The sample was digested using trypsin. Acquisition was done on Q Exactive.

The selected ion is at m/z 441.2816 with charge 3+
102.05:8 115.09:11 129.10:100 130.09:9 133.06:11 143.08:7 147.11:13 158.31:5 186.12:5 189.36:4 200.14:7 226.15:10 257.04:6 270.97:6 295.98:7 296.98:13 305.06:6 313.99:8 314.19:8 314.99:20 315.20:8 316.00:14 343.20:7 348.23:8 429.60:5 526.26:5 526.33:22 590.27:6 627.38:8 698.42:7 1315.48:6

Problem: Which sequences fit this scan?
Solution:
1. AAKPKKAPKSPAK (firm, 99%)

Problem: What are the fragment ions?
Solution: 115.09 a2, 129.10 y1-H2O, 130.09 y1-NH3, 143.08 b2, 147.11 y1, 200.14 y2-H2O, 314.19 y6++, 315.20 y3, 348.23 b7++, 526.33 y10++, 627.38 y6, 698.42 y7